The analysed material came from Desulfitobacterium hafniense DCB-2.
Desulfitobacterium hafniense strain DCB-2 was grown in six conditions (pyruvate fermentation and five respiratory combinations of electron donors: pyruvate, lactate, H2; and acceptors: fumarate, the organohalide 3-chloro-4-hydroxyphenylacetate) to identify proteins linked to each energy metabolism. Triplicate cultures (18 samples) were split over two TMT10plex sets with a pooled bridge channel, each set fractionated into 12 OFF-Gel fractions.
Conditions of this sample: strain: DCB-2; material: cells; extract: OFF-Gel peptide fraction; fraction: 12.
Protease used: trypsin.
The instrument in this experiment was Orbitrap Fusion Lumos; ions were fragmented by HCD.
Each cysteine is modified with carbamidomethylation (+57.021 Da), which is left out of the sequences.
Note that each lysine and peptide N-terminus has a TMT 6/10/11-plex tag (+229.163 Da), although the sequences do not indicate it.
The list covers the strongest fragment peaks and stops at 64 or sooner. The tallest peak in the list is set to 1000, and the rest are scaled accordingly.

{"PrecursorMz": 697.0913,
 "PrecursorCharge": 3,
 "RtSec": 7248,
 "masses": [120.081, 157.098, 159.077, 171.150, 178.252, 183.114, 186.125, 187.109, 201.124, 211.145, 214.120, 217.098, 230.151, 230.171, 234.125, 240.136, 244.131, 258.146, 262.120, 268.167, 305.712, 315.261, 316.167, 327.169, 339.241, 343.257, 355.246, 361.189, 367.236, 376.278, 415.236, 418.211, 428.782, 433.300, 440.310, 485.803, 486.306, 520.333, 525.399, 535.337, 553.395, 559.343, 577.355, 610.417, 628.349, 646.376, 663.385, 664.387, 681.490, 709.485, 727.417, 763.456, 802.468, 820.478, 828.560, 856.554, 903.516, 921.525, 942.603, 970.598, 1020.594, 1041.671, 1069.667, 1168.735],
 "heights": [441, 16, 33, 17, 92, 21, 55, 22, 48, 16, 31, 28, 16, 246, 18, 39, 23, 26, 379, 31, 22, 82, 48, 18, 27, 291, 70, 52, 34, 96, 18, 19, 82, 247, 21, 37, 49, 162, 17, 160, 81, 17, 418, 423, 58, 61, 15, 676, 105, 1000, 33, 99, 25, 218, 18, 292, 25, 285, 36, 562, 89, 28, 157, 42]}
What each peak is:
120.08	immonium F
157.10	int. GV
159.08	int. TG
183.11	int. VT-H2O
186.13	int. NV-CO
187.11	int. VS
201.12	int. VT
211.15	int. PL
214.12	int. NV
230.17	whole tag
234.13	int. FN-CO
240.14	int. VTG-H2O
244.13	int. GVS
258.15	int. VTG
262.12	int. FN
268.17	int. PLG
315.26	a1
343.26	b1
361.19	int. VFN
367.24	int. PLGV
376.28	y1
418.21	int. GVFN
433.30	y2
440.31	b2
520.33	y3
525.40	a3
553.40	b3
559.34	y4-H2O
577.36	y4
610.42	b4
628.35	int. PLGVFN
646.38	y5-H2O
664.39	y5
681.49	a5
709.49	b5
763.46	y6
802.47	y7-H2O
820.48	y7
828.56	a6
856.55	b6
903.52	y8-H2O
921.53	y8
942.60	a7
970.60	b7
1020.59	y9
1041.67	a8
1069.67	b8
1168.74	b9
Candidate: IPLGVFNVVTGVSGSGK - confident
Mods: only the fixed ones; Calculated monoisotopic mass: 2088.2349 Da; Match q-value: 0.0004; Order taken from the database: none